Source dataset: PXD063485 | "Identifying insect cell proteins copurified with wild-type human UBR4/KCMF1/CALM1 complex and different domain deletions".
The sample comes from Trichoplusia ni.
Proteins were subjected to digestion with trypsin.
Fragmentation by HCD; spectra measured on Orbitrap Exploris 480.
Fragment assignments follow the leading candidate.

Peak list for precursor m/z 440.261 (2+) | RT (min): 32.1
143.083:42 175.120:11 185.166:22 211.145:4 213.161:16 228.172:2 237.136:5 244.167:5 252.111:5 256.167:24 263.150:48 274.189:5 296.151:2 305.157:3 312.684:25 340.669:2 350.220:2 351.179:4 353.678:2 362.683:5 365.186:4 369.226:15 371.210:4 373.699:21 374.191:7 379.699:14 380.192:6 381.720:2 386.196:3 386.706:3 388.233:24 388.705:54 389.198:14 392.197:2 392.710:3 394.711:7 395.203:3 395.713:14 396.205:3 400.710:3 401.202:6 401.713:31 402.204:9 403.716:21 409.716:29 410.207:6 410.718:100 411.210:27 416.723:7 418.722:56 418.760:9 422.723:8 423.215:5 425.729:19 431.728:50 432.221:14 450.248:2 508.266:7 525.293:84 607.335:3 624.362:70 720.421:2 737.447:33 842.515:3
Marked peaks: 175.120 y1, 274.189 y2, 388.233 y3, 525.293 y4, 263.150 y4++, 624.362 y5, 312.684 y5++, 737.447 y6, 369.226 y6++, 143.083 b1, 256.167 b2, 371.210 y3-NH3, 508.266 y4-NH3, 607.335 y5-NH3, 720.421 y6-NH3, 228.172 a2, 350.220 int LVH, 351.179 int VHN, 450.248 int VHNV
Best hit: [Carbamyl]-VLVHNVR [85%]
Theoretical neutral mass: 878.5086 Da
Explained intensity: 39%
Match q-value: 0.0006
From protein: 60S ribosomal protein L32 (LOC113505587, A0A7E5WVI9)
Measured neutral mass: 878.507 Da
Stretches of unproven order: none